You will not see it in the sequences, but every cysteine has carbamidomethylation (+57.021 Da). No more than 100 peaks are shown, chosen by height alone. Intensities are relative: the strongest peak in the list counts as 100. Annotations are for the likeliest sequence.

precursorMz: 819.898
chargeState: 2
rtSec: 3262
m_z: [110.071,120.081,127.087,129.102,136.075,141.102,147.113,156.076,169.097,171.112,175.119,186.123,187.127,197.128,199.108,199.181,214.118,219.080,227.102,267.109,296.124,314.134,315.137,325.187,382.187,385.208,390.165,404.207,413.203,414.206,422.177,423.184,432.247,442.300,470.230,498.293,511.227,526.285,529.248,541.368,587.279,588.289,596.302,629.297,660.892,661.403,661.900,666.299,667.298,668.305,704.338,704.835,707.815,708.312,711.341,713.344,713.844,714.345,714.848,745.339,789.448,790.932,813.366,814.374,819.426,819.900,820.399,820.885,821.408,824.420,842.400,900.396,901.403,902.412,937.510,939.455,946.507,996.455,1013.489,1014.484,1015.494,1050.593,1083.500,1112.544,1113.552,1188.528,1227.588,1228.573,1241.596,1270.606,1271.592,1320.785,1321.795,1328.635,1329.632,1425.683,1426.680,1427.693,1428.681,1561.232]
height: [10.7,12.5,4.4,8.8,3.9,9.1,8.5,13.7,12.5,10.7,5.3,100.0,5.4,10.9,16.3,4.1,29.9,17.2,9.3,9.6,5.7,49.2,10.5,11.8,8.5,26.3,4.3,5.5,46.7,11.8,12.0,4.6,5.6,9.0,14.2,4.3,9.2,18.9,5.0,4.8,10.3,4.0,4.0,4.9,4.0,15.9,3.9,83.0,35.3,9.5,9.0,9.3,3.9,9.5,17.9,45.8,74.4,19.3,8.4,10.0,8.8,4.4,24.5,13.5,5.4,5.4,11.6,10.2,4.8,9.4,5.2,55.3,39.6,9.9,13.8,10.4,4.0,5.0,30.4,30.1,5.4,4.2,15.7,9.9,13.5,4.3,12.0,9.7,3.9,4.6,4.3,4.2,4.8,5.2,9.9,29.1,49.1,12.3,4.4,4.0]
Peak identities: 156.076 -> y1 +H, 422.177 -> y3 +HE, 666.299 -> y5 +PF, 813.366 -> y6 +F, 900.396 -> y7 +S, 1013.489 -> y8 +L, 1112.544 -> y9 +V, 1227.588 -> y10 +D, 1328.635 -> y11 +T, 1425.683 -> y12 +P, 713.344 -> y12^2, 214.118 -> b2 +NV, 267.109 -> y2-H2O, 704.338 -> y12-H2O^2, 186.123 -> a2, 819.900 -> precursor^2, 296.124 -> internal PTD-H2O, 314.134 -> internal PTD, 382.187 -> internal PFH, 413.203 -> internal VPTD, 511.227 -> internal PFHE, 526.285 -> internal PTDVL, 110.071 -> immonium H, 120.081 -> immonium F, 187.127 -> a2 M+1, 315.137 -> internal PTD M+1, 414.206 -> internal VPTD M+1, 423.184 -> y3 M+1, 667.298 -> y5 M+1, 668.305 -> y5 M+2, 704.835 -> y12-H2O^2 M+1, 713.844 -> y12^2 M+1, 714.345 -> y12^2 M+2, 714.848 -> y12^2 M+3, 814.374 -> y6 M+1, 901.403 -> y7 M+1, 902.412 -> y7 M+2, 1014.484 -> y8 M+1, 1015.494 -> y8 M+2, 1113.552 -> y9 M+1, 1426.680 -> y12 M+1, 1427.693 -> y12 M+2
Best hit: NVPTDVLSFPFHEH
Confidence: confident, 99%
Monoisotopic mass: 1637.7838 Da | Share of listed intensity explained: 68% | Source protein: Endoribonuclease YbeY (YBEY, P58557) | Residues: 58-71 | Organism: Homo sapiens | Order taken from the database: N1-V2, P10-F11, H12-E13

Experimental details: Derived from Homo sapiens. These are HCD spectra.